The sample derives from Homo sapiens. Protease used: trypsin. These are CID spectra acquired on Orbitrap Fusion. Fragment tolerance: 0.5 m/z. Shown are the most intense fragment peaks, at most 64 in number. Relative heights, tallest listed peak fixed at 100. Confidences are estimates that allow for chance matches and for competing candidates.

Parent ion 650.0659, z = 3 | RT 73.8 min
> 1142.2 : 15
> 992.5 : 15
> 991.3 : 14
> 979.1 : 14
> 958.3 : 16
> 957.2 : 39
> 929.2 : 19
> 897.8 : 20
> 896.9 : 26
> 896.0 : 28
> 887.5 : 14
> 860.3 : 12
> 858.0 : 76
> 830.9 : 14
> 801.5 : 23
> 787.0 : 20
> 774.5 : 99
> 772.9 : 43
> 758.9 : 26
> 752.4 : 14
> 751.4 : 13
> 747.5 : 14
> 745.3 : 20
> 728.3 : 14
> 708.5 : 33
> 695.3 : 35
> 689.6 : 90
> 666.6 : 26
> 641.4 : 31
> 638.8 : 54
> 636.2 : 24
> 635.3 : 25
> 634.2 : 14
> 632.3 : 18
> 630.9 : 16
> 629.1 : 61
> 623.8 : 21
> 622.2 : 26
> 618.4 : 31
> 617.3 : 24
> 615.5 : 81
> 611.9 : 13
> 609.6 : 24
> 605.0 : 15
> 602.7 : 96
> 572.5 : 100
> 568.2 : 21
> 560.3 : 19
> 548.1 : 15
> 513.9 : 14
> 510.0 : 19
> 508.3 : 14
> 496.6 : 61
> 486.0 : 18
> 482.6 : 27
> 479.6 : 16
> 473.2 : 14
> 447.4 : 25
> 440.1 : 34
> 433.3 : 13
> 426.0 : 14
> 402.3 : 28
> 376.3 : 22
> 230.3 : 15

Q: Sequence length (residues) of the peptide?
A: 12 residues.

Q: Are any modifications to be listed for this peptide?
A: Yes, report a TMT 6/10/11-plex tag on the N-terminus, a TMT 6/10/11-plex tag on K1 and a TMT 6/10/11-plex tag on K12.

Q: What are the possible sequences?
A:
- (+229.16)-K(+229.16)YGALPDQGIAK(+229.16) - 0.99

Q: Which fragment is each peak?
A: 376.3 y(1); 440.1 b(4)^2; 447.4 y(2); 479.6 y(7)^2; 496.6 b(5)^2; 560.3 y(3); 602.7 b(7)^2; 617.3 y(4); 666.6 b(8)^2; 695.3 b(9)^2; 745.3 y(5); 751.4 b(10)^2; 787.0 b(11)^2

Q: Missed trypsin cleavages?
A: Missed cleavages: 1; C-terminal to K1.

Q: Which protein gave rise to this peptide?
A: Immunoglobulin-binding protein 1 (IGBP1, P78318), residues 276 to 287.